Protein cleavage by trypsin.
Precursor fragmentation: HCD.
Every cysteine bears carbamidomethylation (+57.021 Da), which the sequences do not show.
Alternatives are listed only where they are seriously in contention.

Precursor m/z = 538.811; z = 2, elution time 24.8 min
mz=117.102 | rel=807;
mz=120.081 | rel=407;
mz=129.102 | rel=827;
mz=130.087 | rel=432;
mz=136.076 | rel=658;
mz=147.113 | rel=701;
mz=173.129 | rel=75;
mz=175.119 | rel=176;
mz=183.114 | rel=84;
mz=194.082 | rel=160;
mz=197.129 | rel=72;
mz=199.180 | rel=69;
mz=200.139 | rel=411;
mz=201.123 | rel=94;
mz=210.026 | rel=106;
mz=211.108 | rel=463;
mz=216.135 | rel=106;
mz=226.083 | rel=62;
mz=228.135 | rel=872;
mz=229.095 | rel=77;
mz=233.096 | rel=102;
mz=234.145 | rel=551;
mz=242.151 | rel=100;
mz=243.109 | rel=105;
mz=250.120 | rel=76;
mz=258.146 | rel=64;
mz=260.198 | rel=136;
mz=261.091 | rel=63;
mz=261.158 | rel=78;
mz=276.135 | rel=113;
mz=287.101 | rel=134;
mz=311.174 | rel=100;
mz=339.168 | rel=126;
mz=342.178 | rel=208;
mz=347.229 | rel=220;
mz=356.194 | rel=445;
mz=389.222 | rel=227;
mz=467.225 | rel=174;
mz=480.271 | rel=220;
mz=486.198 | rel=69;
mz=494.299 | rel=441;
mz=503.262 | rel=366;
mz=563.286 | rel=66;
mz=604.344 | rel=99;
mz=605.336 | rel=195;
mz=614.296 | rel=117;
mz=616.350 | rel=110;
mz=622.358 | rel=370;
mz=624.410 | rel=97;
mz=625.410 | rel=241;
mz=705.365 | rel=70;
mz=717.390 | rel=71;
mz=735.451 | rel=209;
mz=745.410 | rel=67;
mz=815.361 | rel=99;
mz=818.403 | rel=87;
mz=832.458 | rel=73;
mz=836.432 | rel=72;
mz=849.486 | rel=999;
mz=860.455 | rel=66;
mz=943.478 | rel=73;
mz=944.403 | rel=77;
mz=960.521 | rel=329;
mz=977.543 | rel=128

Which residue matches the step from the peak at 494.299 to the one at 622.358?
For a gap of 128.059, the match is glutamine (Q), with residue mass 128.059.

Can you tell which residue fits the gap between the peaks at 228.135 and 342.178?
A gap of 114.043 fits asparagine (N), residue mass 114.043.

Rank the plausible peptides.
- VQNIQFISK - high

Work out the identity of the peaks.
imm F 120.081, y1-H2O 129.102, y1-NH3 130.087, y1 147.113, int IS-CO 173.129, int IS-H2O 183.114, a2 200.139, int IS 201.123, b2-NH3 211.108, y2-H2O 216.135, b2 228.135, y2 234.145, int IQ 242.151, int QN 243.109, int QF 276.135, b3 342.178, y3 347.229, int QNI 356.194, int IQF 389.222, y8-H2O^2+ 480.271, y4 494.299, int NIQF 503.262, y5-H2O 604.344, y5-NH3 605.336, y5 622.358, y7-NH3 832.458, y7 849.486, y8-NH3 960.521, y8 977.543

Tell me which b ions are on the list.
b2 and b3.

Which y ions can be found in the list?
y1, y2, y3, y4, y5, y7 and y8.

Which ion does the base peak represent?
At m/z 849.486 the ion is y7, which denotes the last 7 residues (NIQFISK), charge 1+.